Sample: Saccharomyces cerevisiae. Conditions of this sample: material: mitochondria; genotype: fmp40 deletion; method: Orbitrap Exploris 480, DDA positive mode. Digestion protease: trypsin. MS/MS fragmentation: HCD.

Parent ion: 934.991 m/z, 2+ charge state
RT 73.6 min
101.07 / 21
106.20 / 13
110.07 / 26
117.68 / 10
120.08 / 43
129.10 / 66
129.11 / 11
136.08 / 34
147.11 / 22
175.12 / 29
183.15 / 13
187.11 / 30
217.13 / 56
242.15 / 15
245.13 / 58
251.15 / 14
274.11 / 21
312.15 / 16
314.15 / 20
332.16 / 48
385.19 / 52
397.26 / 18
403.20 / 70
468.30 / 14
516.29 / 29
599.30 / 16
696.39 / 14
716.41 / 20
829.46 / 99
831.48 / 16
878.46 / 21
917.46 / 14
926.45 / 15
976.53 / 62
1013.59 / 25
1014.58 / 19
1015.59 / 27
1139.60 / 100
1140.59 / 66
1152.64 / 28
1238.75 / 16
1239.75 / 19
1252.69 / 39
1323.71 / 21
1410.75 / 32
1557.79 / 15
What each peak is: 147.11 y1+, 397.26 y3+, 468.30 y4+, 829.46 y7+, 976.53 y8+, 1139.60 y9+, 1252.69 y10+, 1323.71 y11+, 1410.75 y12+, 1557.79 y13+, 312.15 b3+, 129.10 y1-H2O+, 599.30 b6-H2O+, 187.11 a2+, 314.15 internal-PFS-H2O, 332.16 internal-PFS, 403.20 internal-PFSA, 516.29 internal-PFSAI, 110.07 Imm-H, 120.08 Imm-F, 136.08 Imm-Y
Ranked matches: {"DVPFSAIYFPTYAHLK": "99%"}
Modifications: none | Calculated monoisotopic mass: 1867.9509 Da | Backbone bonds with an ion: 10 of 15 | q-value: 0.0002 | From protein: Mitochondrial aspartate-glutamate transporter AGC1 (AGC1, Q12482) | Residues: 693-708 | Protein's organism: Saccharomyces cerevisiae | Residues whose order the peaks leave open: D1-P3, P10-Y12, H14-L15